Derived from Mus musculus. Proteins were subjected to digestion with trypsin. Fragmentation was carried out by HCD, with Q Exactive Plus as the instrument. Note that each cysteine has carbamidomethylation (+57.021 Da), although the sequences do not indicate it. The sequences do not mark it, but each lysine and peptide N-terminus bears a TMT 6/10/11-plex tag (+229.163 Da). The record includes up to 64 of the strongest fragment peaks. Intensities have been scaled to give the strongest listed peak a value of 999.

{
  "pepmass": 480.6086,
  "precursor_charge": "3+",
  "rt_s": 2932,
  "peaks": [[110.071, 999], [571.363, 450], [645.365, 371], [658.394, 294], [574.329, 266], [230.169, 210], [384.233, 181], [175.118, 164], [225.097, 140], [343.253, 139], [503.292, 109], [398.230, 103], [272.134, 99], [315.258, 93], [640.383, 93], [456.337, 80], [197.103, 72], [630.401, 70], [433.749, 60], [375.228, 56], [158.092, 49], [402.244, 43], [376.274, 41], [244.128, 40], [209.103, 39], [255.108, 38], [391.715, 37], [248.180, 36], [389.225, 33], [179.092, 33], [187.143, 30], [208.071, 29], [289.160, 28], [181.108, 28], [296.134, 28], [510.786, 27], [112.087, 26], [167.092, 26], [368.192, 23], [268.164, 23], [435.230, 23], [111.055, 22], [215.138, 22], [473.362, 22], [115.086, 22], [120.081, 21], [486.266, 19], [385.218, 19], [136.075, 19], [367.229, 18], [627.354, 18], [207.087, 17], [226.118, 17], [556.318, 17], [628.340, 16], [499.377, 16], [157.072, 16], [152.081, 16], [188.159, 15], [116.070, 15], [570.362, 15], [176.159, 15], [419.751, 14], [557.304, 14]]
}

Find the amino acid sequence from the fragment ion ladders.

Precursor m/z 480.6086, charge 3+, neutral mass 1438.804 Da.

y series, C-terminal residue first, counted from water plus a proton (19.018):
y1 175.118: +156.100 = R
y2 289.160: +114.042 = N
y3 402.244: +113.084 = L/I
y4 503.292: +101.048 = T
y5 574.329: +71.037 = A
y6 645.365: +71.036 = A
Subtract the last y ion from the whole peptide (MH+): 794.45 = unidentified residues

From the N-terminus, the b series, with one proton (1.007) as its origin:
b1 343.253: +342.246 = L/I with the terminal +229.16
b2 456.337: +113.084 = L/I
b3 571.363: +115.026 = D
b4 658.394: +87.031 = S

The complement of y 645.365 lies 137.06 from b 658.394: H

With a calculated mass of 1438.810 Da, ILDSHAATLNR is the matched peptide. Caveat: nothing in these steps tells L from I.

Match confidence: firm, 99%
Annotated peaks: imm H = 110.071 | imm R-NH3 = 112.087 | y1-NH3 = 158.092 | y1 = 175.118 | internal HA-CO = 181.108 | internal TL-CO = 187.143 | internal SH-CO = 197.103 | internal SH-H2O = 207.087 | internal HA = 209.103 | internal TL = 215.138 | internal SH = 225.097 | internal AAT-H2O = 226.118 | cleaved tag = 230.169 | internal AAT = 244.128 | y2-NH3 = 272.134 | y2 = 289.160 | internal SHA = 296.134 | a1 = 315.258 | b1 = 343.253 | y3-H2O = 384.233 | y3-NH3 = 385.218 | b5-H2O²⁺ = 389.225 | y7²⁺ = 391.715 | b5²⁺ = 398.230 | y3 = 402.244 | b6²⁺ = 433.749 | y8²⁺ = 435.230 | b2 = 456.337 | y4-NH3 = 486.266 | y4 = 503.292 | b8-H2O²⁺ = 510.786 | y5-H2O = 556.318 | y5-NH3 = 557.304 | b3 = 571.363 | y5 = 574.329 | y6-H2O = 627.354 | y6-NH3 = 628.340 | a4 = 630.401 | b4-H2O = 640.383 | y6 = 645.365 | b4 = 658.394